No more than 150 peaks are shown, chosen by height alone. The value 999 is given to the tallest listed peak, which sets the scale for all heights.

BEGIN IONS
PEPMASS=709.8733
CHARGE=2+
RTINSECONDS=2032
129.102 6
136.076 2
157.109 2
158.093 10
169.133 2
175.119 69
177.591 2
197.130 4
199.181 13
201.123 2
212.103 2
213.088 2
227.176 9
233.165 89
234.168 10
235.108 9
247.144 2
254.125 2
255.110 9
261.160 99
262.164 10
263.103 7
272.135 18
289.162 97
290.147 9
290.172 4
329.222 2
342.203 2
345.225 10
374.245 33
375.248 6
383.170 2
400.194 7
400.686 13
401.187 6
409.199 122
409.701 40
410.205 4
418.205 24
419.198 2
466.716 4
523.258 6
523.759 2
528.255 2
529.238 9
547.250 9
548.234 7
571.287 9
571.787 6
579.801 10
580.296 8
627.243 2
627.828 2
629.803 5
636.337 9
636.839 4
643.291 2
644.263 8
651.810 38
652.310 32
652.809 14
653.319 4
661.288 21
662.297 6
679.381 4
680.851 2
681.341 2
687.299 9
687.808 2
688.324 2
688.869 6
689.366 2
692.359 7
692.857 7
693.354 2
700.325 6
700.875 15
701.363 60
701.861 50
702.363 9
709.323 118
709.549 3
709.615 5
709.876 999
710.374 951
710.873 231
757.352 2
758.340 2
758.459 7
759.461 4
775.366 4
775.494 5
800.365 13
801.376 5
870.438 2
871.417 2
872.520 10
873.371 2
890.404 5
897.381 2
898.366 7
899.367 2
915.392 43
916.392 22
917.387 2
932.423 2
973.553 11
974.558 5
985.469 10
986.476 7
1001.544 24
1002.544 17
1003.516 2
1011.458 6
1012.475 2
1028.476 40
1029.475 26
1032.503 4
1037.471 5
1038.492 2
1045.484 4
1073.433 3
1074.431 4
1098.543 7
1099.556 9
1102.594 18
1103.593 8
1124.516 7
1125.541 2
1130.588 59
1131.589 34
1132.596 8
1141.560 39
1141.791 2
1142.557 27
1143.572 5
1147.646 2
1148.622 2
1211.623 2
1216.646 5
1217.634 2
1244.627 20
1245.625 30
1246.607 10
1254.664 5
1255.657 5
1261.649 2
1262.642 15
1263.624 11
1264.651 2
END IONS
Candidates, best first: {"FLLIN(deam)RNEENR": "99%"}
Mods: deamidation on N5 | Calculated monoisotopic mass: 1417.7314 Da | Intensity explained: 86% | Cleavages seen: 10 of 10 | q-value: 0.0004 | Protein: Solute carrier family 2, facilitated glucose transporter member 1 (SLC2A1, P11166) | Organism: Homo sapiens | Stretches of unproven order: none
Fragment annotation:
175.119 → y1+
289.162 → y2+
418.205 → y3+
547.250 → y4+
661.288 → y5+
409.199 → y6++
932.423 → y7+
466.716 → y7++
523.258 → y8++
579.801 → y9++
636.337 → y10++
261.160 → b2+
374.245 → b3+
758.459 → b6+
1001.544 → b8+
1130.588 → b9+
1244.627 → b10+
157.109 → y1-H2O+
158.093 → y1-NH3+
272.135 → y2-NH3+
400.194 → y3-H2O+
529.238 → y4-H2O+
644.263 → y5-NH3+
800.365 → y6-NH3+
400.686 → y6-NH3++
915.392 → y7-NH3+
1028.476 → y8-NH3+
1141.560 → y9-NH3+
571.287 → y9-NH3++
627.828 → y10-NH3++
233.165 → a2+
973.553 → a8+
1102.594 → a9+
700.875 → precursor-H2O++
701.363 → precursor-NH3++
709.876 → precursor++
199.181 → int. LL-CO
227.176 → int. LL
342.203 → int. LIN(deam)
234.168 → a2+ 13C
262.164 → b2+ 13C
375.248 → b3+ 13C
401.187 → y6-NH3++ 13C
409.701 → y6++ 13C
410.205 → y6++ 13C2
523.759 → y8++ 13C
571.787 → y9-NH3++ 13C
636.839 → y10++ 13C
662.297 → y5+ 13C
701.861 → precursor-NH3++ 13C
702.363 → precursor-NH3++ 13C2
710.374 → precursor++ 13C
710.873 → precursor++ 13C2
759.461 → b6+ 13C
916.392 → y7-NH3+ 13C
917.387 → y7-NH3+ 13C2
974.558 → a8+ 13C
1002.544 → b8+ 13C
1029.475 → y8-NH3+ 13C
1103.593 → a9+ 13C
1131.589 → b9+ 13C
1132.596 → b9+ 13C2
1142.557 → y9-NH3+ 13C
1245.625 → b10+ 13C

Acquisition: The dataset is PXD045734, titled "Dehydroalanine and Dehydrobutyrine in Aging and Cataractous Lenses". The sample was sourced from Homo sapiens. Conditions of this sample: material: lens fiber cells; extract: urea-insoluble fraction. The protein sample was treated with trypsin for digestion. Tandem mass spectra were obtained on Q Exactive by means of HCD fragmentation.